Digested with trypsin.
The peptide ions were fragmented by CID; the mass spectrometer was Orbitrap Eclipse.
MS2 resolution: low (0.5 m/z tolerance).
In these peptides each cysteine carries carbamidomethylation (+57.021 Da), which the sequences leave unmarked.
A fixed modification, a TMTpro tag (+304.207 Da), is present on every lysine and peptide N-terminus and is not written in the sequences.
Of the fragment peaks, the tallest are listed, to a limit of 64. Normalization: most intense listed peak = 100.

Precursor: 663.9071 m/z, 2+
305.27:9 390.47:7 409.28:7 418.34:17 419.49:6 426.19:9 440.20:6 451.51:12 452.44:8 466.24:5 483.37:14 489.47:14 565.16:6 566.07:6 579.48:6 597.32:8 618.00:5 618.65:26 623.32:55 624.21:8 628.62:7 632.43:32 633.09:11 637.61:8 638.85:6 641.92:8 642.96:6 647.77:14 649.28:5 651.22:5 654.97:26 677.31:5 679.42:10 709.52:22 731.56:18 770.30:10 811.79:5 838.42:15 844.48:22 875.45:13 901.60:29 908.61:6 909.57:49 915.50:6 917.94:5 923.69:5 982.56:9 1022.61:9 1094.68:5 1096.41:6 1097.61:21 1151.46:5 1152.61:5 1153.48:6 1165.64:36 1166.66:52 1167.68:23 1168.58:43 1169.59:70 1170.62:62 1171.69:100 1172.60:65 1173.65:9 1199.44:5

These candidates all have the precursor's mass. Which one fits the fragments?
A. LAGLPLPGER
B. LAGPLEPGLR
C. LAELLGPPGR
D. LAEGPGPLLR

Answer: C

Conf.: very high
Ion assignments: 390.47 -> a1, 409.28 -> y4-NH3, 418.34 -> b1, 419.49 -> b1 iso1, 426.19 -> y4, 466.24 -> y5-NH3, 483.37 -> y5, 489.47 -> b2, 579.48 -> y6-NH3, 654.97 -> prec-H2O++, 709.52 -> y7, 731.56 -> b4, 838.42 -> y8, 844.48 -> b5, 901.60 -> b6, 909.57 -> y9, 1152.61 -> b9